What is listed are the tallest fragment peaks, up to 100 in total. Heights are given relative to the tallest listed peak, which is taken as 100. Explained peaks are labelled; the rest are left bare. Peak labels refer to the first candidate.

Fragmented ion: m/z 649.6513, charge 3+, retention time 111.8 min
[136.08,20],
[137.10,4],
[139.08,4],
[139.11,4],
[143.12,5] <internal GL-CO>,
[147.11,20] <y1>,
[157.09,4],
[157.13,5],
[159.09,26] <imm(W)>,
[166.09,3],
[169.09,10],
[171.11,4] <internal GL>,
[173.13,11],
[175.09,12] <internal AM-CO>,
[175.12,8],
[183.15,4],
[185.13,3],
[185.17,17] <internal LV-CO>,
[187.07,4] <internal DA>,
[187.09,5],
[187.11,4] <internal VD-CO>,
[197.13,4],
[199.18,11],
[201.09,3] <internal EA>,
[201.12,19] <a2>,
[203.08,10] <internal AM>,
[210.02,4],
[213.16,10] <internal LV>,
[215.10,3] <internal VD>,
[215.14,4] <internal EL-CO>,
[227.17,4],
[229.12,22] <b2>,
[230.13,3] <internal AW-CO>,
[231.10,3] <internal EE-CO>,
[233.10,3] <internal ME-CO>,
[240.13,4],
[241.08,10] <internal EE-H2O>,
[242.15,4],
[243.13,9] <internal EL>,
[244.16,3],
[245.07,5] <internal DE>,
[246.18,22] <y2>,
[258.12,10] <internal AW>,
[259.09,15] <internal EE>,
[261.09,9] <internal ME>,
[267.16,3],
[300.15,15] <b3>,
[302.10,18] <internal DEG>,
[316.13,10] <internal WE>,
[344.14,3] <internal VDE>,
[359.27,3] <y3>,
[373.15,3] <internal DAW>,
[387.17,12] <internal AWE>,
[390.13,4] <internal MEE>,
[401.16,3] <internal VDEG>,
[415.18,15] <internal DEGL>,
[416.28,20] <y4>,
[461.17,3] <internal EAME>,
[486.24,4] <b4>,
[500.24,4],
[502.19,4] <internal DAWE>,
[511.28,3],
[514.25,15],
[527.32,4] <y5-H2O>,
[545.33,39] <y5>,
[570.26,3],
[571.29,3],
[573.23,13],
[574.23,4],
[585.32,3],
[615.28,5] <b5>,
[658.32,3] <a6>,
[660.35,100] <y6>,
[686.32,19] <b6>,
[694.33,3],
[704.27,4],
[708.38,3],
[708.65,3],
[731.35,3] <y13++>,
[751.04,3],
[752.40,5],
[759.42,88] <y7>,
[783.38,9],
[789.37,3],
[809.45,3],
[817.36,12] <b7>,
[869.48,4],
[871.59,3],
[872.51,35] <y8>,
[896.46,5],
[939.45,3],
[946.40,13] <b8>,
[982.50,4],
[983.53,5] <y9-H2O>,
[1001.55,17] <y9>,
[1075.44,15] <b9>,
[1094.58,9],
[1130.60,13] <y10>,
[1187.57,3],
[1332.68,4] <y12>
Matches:
- LDAWEAMEELVDEGLVK: 99%
Mods: none; Theoretical neutral mass: 1945.9343 Da; Error: -1.1 ppm; Share of listed intensity explained: 76%; Backbone bonds with an ion: 15 of 16

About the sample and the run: The sample analysed here came from Homo sapiens. Conditions of this sample: material: lung tissue; clinical group: adjacent non-malignant lung tissue; method: nanoLC-MS/MS, Q Exactive Plus, data-dependent, label-free. Which fragmentation method? HCD.